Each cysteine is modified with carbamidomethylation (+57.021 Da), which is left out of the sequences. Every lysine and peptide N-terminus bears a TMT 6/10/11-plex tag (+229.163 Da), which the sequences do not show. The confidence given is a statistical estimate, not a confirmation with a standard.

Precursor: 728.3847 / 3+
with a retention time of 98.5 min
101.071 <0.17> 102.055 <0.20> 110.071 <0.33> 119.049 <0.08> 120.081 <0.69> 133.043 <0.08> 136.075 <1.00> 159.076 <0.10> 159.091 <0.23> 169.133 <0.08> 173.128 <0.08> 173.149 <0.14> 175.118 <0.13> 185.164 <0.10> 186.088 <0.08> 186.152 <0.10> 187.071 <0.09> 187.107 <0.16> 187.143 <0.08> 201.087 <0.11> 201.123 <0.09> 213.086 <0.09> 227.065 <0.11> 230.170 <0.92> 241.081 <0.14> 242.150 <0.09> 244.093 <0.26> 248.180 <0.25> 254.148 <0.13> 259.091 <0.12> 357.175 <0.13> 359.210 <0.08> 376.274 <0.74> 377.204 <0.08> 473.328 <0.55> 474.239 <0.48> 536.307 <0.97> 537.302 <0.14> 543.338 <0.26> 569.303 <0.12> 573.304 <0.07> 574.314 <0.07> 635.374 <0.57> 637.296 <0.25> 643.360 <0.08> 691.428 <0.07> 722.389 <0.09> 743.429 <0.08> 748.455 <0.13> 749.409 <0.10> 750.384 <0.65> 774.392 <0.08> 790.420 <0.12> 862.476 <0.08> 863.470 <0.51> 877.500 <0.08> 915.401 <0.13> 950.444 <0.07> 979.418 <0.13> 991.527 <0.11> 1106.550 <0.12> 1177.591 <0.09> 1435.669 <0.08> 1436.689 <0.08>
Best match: EN[Deamidated]YLIQDAEEIVCK
Certainty: 99%
Not ruled out: n/a
Monoisotopic mass: 2182.1233 Da | Error: +4.1 ppm | Explained intensity: 61% | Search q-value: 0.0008 | Precursor neutral mass: 2182.132 Da | Order not shown by the fragments: none
Explained peaks: Imm-Q (101.07), Imm-E (102.06), Imm-C(cam) (133.04), Imm-Y (136.08), int. DA-CO (159.08), int. DA (187.07), int. AE (201.09), whole tag (230.17), int. EE-H2O (241.08), int. IQ (242.15), int. QD (244.09), int. EE (259.09), int. IQD (357.18), b1 (359.21), y1 (376.27), b2 (474.24), y2 (536.31), y3 (635.37), b3 (637.30), a4 (722.39), y4 (748.46), b4 (750.38), b5 (863.47), y5 (877.50), b6 (991.53), b7 (1106.55), b8 (1177.59), b10 (1435.67)

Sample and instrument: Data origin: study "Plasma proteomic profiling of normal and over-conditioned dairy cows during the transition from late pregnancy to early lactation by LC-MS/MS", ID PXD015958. Taxon: Bos taurus. Conditions of this sample: strain: Holstein; material: blood plasma. Enzymatic digestion was performed using trypsin. MS used: Q Exactive Plus.